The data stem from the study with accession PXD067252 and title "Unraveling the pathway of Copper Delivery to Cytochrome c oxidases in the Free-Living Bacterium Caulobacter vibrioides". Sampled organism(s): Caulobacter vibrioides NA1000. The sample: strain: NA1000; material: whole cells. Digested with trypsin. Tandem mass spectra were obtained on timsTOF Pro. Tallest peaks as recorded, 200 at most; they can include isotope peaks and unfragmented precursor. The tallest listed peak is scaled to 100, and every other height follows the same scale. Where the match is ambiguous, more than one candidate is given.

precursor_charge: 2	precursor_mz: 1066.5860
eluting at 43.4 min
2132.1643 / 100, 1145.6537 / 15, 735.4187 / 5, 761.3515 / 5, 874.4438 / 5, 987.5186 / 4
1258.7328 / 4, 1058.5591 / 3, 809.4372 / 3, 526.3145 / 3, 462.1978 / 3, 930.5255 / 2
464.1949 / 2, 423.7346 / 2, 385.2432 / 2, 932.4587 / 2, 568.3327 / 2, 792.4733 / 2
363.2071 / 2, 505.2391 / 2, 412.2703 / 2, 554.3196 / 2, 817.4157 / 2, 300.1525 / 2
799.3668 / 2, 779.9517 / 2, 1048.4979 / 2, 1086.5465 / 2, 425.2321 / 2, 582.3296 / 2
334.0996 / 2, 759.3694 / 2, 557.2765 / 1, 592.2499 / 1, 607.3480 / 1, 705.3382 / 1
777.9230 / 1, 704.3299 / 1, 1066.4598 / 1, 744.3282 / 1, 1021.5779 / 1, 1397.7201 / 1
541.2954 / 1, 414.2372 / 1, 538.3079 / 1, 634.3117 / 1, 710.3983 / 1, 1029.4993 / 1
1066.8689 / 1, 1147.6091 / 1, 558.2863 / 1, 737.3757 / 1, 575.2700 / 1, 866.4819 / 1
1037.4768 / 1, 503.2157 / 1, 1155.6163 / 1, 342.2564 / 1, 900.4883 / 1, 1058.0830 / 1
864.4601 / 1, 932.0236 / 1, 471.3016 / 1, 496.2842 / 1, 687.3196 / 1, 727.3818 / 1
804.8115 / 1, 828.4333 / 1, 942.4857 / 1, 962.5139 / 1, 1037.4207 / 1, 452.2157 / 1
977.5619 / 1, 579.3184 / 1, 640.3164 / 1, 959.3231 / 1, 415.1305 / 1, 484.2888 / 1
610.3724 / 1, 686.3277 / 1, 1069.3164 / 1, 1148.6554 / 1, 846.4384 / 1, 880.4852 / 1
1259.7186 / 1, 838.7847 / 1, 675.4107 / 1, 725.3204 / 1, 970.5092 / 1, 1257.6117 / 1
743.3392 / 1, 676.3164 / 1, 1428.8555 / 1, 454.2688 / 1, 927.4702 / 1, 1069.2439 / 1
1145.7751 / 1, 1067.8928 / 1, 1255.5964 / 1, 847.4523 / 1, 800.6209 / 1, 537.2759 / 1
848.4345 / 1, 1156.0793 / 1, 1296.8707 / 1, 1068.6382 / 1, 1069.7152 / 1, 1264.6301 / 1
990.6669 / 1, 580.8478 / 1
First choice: LC(cam)STLEGIIPALEPAHALAR (0.90)
Calculated monoisotopic mass: 2131.1460 Da
Error: +5.4 ppm
Matched intensity: 60%
Cleavages seen: 8 of 19
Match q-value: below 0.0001
From protein: Tryptophan synthase beta chain (trpB, P12290)
Location: 350-369
Species: Caulobacter vibrioides
Residues the ladder does not order: L1-T4, L5-E6, P10-A11, P14-R20
Fragment matches: [(412.2703, "y4-18"), (462.1978, "b4"), (557.2765, "b5-18"), (579.3184, "PALEPA internal"), (686.3277, "b6-18"), (704.3299, "b6"), (735.4187, "y7"), (743.3392, "b7-18"), (761.3515, "b7"), (846.4384, "a8"), (847.4523, "y8-17"), (864.4601, "y8"), (874.4438, "b8"), (970.5092, "b19-18^2"), (977.5619, "y9"), (987.5186, "b9"), (1058.0830, "precursor-17^2"), (1145.6537, "y11"), (1155.6163, "b11"), (1258.7328, "y12"), (1397.7201, "b13"), (1428.8555, "y14"), (2132.1643, "precursor")]